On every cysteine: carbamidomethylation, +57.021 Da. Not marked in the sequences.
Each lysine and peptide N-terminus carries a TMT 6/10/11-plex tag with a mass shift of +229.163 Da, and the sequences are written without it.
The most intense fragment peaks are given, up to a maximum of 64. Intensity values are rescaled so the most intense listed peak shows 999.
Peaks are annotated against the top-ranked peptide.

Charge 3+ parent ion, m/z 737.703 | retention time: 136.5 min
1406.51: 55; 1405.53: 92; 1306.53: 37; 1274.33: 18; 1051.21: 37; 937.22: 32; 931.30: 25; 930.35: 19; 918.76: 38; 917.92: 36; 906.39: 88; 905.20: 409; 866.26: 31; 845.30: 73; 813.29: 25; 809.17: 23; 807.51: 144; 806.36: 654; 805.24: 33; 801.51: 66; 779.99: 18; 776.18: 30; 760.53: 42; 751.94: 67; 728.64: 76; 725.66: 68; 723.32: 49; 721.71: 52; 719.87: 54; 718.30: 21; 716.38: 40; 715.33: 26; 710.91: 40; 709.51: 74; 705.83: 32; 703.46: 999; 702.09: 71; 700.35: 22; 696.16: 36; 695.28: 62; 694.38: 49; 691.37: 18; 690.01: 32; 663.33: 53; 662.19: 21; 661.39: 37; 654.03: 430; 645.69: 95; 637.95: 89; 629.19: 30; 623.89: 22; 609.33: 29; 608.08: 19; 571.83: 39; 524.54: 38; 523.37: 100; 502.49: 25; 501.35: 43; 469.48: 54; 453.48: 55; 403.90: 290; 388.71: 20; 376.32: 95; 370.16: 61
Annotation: 376.32: y1 +K; 523.37: y2 +F; 806.36: y4 +PW; 403.90: y4²⁺; 1306.53: y9; 654.03: y9²⁺; 718.30: y10²⁺ +E; 663.33: b4; 637.95: b10²⁺; 1405.53: b11 +M; 703.46: b11²⁺; 751.94: b12²⁺ +P; 691.37: y3-H2O; 905.20: b6 or y13²⁺; 524.54: y2 iso1; 807.51: y4 iso1; 1406.51: b11 iso1
Rank 1: GDNM[Oxidation]LEPSANMPWFK
Reliability: confident, 99%
Formula: C93[13C]8H153N21[15N]2O28S2
Cleavages seen: 8 of 14
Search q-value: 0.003
Precursor neutral mass: 2210.087 Da
Peptide ends: one end was not made by the enzyme
Order not fixed by the main ion series: G1-M4, P7-N10

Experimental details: The sample originates from Homo sapiens. Recorded for this sample: run type: fraction series; material: hiPSC-derived pancreatic endocrine cells and adult pancreatic islets (mixed in TMT pool); extract: basic pH reversed-phase peptide fraction. Enzymatic digestion was performed using trypsin. Instrument: Orbitrap Fusion, CID. Fragments were measured at unit resolution, so match them within 0.5 m/z.